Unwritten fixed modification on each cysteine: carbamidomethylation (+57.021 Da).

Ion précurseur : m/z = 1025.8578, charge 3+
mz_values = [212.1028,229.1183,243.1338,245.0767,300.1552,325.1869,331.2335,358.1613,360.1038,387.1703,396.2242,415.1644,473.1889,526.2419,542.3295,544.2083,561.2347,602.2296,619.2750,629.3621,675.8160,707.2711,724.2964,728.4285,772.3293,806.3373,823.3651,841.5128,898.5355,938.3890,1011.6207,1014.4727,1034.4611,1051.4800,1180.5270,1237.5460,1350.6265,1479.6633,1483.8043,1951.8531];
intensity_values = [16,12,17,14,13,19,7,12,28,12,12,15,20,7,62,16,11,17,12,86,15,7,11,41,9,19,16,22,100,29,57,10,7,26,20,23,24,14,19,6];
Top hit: QM(ox)GVEYVDIEGIEIDEDIIGLVSPNLAK - almost certain, 99%
Chemical formula: C135H219N31O48S
Theoretical neutral mass: 3074.5369 Da
Error: +4.8 ppm
Intensity explained: 91%
Cleavages seen: 18 of 27
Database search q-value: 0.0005
Neutral mass: 3074.552 Da
Residues the ladder does not order: Q1-E5, D15-D17, P24-N25, L26-K28
Peak assignments: y3 = 331.2335; y5 = 542.3295; y6 = 629.3621; y7 = 728.4285; y8 = 841.5128; y9 = 898.5355; y10 = 1011.6207; y14 = 1483.8043; b5 = 561.2347; b6 = 724.2964; b7 = 823.3651; b8 = 938.3890; b9 = 1051.4800; b10 = 1180.5270; b11 = 1237.5460; b12 = 1350.6265; b13 = 1479.6633; b17 = 1951.8531; b2-CH4SO = 212.1028; b4-NH3 = 415.1644; b5-NH3 = 544.2083; b6-NH3 = 707.2711; b7-NH3 = 806.3373; b9-NH3 = 1034.4611; VE internal = 229.1183; IE internal = 243.1338; DE internal = 245.0767; IEG internal = 300.1552; PNL internal = 325.1869; DIE internal = 358.1613; DED internal = 360.1038; PNLA internal = 396.2242; IDED internal = 473.1889

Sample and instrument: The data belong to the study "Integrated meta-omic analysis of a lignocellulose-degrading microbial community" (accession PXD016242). Recorded for this sample: organism: SEM1b microbial consortium (Ruminiclostridium thermocellum, Coprothermobacter proteolyticus, Methanothermobacter thermautotrophicus and others); material: cells from culture; medium: spruce cellulose medium; time: 13 h. Protein cleavage by trypsin. These are HCD spectra acquired on Q Exactive.